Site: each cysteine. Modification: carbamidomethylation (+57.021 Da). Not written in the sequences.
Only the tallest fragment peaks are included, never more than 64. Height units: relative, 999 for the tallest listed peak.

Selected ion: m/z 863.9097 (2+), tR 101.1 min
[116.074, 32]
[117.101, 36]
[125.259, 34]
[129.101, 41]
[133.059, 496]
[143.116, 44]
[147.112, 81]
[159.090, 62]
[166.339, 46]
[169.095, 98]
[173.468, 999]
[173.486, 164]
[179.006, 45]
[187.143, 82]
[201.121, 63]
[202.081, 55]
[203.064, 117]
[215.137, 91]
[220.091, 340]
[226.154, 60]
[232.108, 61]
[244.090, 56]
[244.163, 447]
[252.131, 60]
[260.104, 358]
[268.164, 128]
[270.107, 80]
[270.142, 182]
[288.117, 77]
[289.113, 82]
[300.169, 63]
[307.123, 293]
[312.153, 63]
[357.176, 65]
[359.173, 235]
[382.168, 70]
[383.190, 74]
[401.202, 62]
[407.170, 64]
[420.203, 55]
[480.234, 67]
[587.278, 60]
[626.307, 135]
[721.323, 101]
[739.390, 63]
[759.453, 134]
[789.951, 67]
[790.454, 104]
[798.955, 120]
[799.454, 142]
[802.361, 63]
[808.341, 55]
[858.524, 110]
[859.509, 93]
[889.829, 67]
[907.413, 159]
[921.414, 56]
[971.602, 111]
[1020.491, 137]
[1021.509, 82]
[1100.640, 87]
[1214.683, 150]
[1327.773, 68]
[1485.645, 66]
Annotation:
m/z 133.059: y1
m/z 159.090: immonium W
m/z 202.081: y2-H2O
m/z 203.064: y2-NH3
m/z 220.091: y2
m/z 232.108: a2
m/z 260.104: b2
m/z 270.107: internal ADT-H2O
m/z 288.117: internal ADT
m/z 289.113: y3-H2O
m/z 307.123: y3
m/z 359.173: b3
m/z 401.202: internal LADT
m/z 407.170: internal CVF
m/z 420.203: y4
m/z 721.323: b6
m/z 907.413: b7
m/z 1020.491: b8
First choice: VCVFSQWLADTISSN
P(correct): 99%
Modifications: only the fixed ones
Matched intensity: 36%
Cleavages seen: 9 of 14
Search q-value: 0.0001
From protein: trypsin (ROHU_005031, A0A498LRA4)
Protein's organism: Labeo rohita
Measured neutral mass: 1725.805 Da
Residues whose order the peaks leave open: V1-C2, F4-Q6, A9-T11

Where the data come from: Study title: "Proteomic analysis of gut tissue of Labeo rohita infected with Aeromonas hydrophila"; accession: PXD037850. organism=Labeo rohita. The sample: material: intestine tissue; treatment: vehicle (PBS injection); time: 48 hours post infection. enzyme=trypsin. Tandem mass spectra were obtained on Orbitrap Fusion by means of HCD fragmentation.